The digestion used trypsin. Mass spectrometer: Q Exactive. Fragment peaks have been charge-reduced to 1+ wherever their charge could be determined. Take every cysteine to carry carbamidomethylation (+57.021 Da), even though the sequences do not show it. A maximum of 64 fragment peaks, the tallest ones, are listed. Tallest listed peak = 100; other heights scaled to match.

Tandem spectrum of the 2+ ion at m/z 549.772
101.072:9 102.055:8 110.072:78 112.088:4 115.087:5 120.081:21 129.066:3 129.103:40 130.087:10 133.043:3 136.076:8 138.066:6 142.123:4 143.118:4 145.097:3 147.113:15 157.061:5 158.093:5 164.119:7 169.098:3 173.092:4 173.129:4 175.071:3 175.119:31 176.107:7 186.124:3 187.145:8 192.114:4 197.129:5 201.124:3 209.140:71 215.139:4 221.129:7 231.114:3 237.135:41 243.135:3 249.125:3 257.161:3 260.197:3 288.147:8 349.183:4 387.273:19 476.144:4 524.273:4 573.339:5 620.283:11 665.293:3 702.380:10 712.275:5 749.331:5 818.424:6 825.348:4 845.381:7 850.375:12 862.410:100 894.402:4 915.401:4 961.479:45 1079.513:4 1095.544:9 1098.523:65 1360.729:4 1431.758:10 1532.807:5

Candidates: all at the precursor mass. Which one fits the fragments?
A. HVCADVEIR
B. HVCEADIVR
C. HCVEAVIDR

B, that is, HVCEADIVR. Match counts for b and y ions: 5 for A, 8 for B and 4 for C.

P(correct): 0.99
Peak labels: [(175.119, "y1 +R"), (387.273, "y3 +IV"), (573.339, "y5 +AD"), (702.380, "y6 +E"), (862.410, "y7 +C"), (961.479, "y8 +V"), (237.135, "b2 +HV"), (712.275, "b6"), (158.093, "y1-NH3"), (257.161, "y2-NH3"), (845.381, "y7-NH3"), (209.140, "a2"), (476.144, "internal-CEAD"), (102.055, "immonium E"), (110.072, "immonium H"), (112.088, "immonium R-NH3"), (133.043, "immonium C(cam)")]